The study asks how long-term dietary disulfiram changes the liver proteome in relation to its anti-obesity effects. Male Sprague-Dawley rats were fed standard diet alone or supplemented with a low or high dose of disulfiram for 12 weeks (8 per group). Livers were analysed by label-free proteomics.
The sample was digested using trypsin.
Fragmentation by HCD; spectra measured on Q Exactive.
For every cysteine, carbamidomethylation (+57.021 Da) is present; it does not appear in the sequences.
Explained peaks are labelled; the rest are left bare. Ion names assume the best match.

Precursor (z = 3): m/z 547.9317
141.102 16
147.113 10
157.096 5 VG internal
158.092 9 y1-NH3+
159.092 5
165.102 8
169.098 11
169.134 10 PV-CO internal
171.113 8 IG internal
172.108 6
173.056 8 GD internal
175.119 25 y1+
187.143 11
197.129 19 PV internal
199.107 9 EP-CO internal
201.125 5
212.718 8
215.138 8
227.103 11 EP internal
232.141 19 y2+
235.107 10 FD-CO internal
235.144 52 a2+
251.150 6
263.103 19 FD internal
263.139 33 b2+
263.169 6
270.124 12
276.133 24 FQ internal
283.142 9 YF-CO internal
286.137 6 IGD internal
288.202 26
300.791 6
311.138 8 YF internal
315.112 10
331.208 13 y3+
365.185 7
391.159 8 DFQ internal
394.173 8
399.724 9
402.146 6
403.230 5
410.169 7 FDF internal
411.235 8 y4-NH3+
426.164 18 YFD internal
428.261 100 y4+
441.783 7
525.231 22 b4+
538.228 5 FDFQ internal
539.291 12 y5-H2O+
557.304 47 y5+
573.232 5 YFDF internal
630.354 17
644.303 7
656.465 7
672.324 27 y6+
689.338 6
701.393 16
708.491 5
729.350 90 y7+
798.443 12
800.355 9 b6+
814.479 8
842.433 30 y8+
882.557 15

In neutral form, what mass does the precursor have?
Using (m/z − 1.00728) × 3, the mass is 1640.773 Da.

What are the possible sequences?
VYFDFQIGDEPVGR
Assignment confidence: 0.90

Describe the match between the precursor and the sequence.
Calc. m/z 547.9351, error -6.2 ppm.

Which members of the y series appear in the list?
y1, y2, y3, y4, y5, y6, y7 and y8.

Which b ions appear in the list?
b2, b4 and b6.